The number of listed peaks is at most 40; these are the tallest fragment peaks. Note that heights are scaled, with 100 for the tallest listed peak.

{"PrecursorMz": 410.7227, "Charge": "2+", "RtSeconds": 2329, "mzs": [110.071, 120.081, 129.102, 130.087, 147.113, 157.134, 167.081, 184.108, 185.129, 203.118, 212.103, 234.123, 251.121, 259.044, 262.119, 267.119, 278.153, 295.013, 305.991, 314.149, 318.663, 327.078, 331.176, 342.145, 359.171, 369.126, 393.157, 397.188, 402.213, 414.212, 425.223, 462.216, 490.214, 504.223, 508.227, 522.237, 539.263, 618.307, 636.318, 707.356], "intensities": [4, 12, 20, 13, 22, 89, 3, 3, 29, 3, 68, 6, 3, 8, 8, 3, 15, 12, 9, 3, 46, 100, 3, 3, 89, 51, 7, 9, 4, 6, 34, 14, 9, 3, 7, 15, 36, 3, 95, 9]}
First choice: IAPNFMK (prob. 0.50); else LAPNFMK (prob. 0.50)
These differ only by I and L, which have the same mass.
Peaks accounted for (top candidate):
636.318,y5
157.134,a2
359.171,int. PNF
212.103,int. PN
318.663,y5++
539.263,y4
425.223,y3
185.129,b2
147.113,y1
129.102,y1-H2O
278.153,y2
522.237,y4-NH3
130.087,y1-NH3
120.081,Imm-F
707.356,y6
490.214,int. PNFM
262.119,int. NF
393.157,int. NFM
234.123,int. NF-CO
402.213,parent-NH3++
184.108,int. PN-CO

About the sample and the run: This sample is of Homo sapiens origin. Dissociation method: HCD.